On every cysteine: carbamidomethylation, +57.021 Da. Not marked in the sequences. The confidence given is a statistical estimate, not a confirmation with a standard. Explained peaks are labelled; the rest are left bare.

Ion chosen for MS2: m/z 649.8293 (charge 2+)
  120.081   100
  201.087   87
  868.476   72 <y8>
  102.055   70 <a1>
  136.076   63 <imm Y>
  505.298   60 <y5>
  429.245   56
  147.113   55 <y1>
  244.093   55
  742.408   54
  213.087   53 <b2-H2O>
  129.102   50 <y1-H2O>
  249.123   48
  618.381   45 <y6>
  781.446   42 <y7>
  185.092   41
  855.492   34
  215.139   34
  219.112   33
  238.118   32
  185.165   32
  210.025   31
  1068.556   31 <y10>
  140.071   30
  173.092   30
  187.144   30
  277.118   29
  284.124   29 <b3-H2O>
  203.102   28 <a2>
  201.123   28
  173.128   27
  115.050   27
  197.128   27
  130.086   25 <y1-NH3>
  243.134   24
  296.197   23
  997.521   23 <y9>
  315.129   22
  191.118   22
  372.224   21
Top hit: ETAESYLGTTVK
Confidence in the match: 99%
Modifications: none
Chemical formula: C56H91N13O22
Precursor mass error: +3.0 ppm
Explained intensity: 40%
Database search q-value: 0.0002
From protein: Uncharacterized protein (PLOB_00031829, A0ABN8NWW7)
Protein positions: 183-194
Species: Porites lobata
Precursor neutral mass: 1297.644 Da
Order not shown by the fragments: E1-T2, G8-V11

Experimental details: Organism: Porites lobata. Enzyme used for proteolysis: trypsin. Acquisition: HCD on Q Exactive.